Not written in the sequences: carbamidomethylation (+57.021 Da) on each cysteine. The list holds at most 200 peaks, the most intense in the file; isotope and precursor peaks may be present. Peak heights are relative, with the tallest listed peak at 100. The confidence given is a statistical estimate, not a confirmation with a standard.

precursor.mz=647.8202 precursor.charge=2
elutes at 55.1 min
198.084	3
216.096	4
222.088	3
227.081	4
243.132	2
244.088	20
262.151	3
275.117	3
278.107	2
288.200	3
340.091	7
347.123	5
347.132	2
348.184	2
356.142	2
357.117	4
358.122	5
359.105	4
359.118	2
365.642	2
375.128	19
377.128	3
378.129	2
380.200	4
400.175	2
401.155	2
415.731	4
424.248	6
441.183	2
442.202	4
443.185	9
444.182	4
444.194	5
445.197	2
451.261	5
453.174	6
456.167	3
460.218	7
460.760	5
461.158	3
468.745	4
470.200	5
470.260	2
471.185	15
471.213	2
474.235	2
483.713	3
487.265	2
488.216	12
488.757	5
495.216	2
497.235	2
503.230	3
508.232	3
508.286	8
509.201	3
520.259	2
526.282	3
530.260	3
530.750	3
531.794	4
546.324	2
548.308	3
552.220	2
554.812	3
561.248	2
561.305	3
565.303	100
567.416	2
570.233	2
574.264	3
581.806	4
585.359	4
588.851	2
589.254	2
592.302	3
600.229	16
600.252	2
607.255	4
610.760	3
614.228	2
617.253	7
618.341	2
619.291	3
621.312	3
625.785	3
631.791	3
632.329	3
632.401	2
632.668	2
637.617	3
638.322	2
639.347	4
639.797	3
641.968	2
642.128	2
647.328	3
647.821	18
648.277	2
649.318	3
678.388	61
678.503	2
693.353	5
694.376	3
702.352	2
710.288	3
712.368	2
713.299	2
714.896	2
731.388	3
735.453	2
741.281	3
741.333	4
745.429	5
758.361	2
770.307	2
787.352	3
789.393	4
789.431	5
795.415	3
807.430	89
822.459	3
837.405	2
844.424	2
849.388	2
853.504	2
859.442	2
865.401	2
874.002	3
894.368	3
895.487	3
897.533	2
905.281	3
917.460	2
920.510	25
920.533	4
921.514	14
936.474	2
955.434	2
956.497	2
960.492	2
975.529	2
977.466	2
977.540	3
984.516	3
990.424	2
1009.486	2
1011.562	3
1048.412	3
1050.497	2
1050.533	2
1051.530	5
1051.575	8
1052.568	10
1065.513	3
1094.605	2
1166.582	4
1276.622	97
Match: QDMIELGGYIR
Match confidence: 99%
PTMs: none; Formula: C56H91N15O18S; Precursor error: -9.9 ppm; Intensity explained: 50%; Measured neutral mass: 1293.626 Da
Ion assignments: 288.200 = y2, 451.261 = y3, 508.286 = y4, 565.303 = y5, 678.388 = y6, 807.430 = y7, 920.510 = y8, 460.760 = y8(2+), 1051.575 = y9, 526.282 = y9(2+), 1166.582 = y10, 244.088 = b2, 375.128 = b3, 488.216 = b4, 617.253 = b5, 787.352 = b7, 789.431 = y7-H2O, 357.117 = b3-H2O, 470.200 = b4-H2O, 471.185 = b4-NH3, 600.229 = b5-NH3, 713.299 = b6-NH3, 990.424 = b9-NH3, 216.096 = a2, 347.132 = a3, 460.218 = a4, 647.821 = precursor(2+), 243.132 = int IE, 921.514 = y8+i

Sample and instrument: The digestion used trypsin.